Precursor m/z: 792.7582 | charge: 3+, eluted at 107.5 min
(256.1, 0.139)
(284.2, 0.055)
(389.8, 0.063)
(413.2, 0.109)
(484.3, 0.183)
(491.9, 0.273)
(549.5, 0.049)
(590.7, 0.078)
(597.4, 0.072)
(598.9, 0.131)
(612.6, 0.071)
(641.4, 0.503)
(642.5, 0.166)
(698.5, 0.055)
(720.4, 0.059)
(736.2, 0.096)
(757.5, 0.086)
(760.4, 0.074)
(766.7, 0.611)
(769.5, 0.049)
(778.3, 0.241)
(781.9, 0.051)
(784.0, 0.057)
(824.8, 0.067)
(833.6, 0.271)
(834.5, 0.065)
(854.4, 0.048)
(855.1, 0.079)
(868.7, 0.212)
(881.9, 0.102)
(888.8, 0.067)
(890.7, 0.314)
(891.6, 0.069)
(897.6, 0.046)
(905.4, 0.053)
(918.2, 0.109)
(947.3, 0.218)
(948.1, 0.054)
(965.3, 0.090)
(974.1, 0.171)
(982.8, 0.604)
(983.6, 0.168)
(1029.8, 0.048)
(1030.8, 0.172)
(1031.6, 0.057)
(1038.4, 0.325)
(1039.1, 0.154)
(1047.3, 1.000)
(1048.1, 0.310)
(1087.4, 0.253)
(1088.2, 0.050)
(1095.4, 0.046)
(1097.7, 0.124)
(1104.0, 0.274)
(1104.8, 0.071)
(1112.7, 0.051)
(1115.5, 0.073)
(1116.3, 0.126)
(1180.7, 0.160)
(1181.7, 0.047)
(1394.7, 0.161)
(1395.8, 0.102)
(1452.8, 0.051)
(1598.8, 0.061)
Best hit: [Carbamidomethyl]-ILEAINPEKDVDGFHPINIGK (85%)
Modified residues: carbamidomethylation on the N-terminus
Calculated monoisotopic mass: 2375.2485 Da
Matched intensity: 60%
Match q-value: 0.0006
Source protein: Bifunctional protein FolD (folD, A6QFS2)
Residues: 109-129
Organism: Staphylococcus aureus
Order not fixed by the main ion series: P7-E8, K9-D10, G13-F14, P16-N18
Peak assignments:
(256.1, 0.139) (none)
(284.2, 0.055) (b2)
(389.8, 0.063) (y7^2)
(413.2, 0.109) (b3)
(484.3, 0.183) (b4)
(491.9, 0.273) (y9^2)
(549.5, 0.049) (y10^2)
(590.7, 0.078) (none)
(597.4, 0.072) (b5)
(598.9, 0.131) (y11^2)
(612.6, 0.071) (none)
(641.4, 0.503) (y6)
(642.5, 0.166) (y6 iso1)
(698.5, 0.055) (none)
(720.4, 0.059) (y13^2)
(736.2, 0.096) (y20^3)
(757.5, 0.086) (none)
(760.4, 0.074) (none)
(766.7, 0.611) (none)
(769.5, 0.049) (none)
(778.3, 0.241) (none)
(781.9, 0.051) (none)
(784.0, 0.057) (none)
(824.8, 0.067) (none)
(833.6, 0.271) (y15^2)
(834.5, 0.065) (none)
(854.4, 0.048) (none)
(855.1, 0.079) (none)
(868.7, 0.212) (b15^2)
(881.9, 0.102) (y16-17^2 or y16-18^2)
(888.8, 0.067) (none)
(890.7, 0.314) (y16^2)
(891.6, 0.069) (none)
(897.6, 0.046) (none)
(905.4, 0.053) (none)
(918.2, 0.109) (none)
(947.3, 0.218) (y17^2)
(948.1, 0.054) (none)
(965.3, 0.090) (none)
(974.1, 0.171) (none)
(982.8, 0.604) (y18^2)
(983.6, 0.168) (none)
(1029.8, 0.048) (none)
(1030.8, 0.172) (b18^2)
(1031.6, 0.057) (none)
(1038.4, 0.325) (none)
(1039.1, 0.154) (none)
(1047.3, 1.000) (y19^2)
(1048.1, 0.310) (none)
(1087.4, 0.253) (b19^2)
(1088.2, 0.050) (none)
(1095.4, 0.046) (none)
(1097.7, 0.124) (y10)
(1104.0, 0.274) (y20^2)
(1104.8, 0.071) (none)
(1112.7, 0.051) (none)
(1115.5, 0.073) (b20^2)
(1116.3, 0.126) (none)
(1180.7, 0.160) (b10)
(1181.7, 0.047) (b10 iso1)
(1394.7, 0.161) (b12)
(1395.8, 0.102) (b12 iso1)
(1452.8, 0.051) (none)
(1598.8, 0.061) (b14)

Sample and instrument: This sample is of Staphylococcus aureus subsp. aureus str. Newman origin. Sample details: strain: Newman; material: cells; medium: chemically defined medium without methionine; treatment: methionine addition after methionine deprivation; dose: 10 mM methionine; time: 240 min after methionine addition; method: Orbitrap Elite, label-free. Enzyme used for proteolysis: trypsin. Fragmentation: CID. Expect fragment mass errors of up to 0.5 m/z.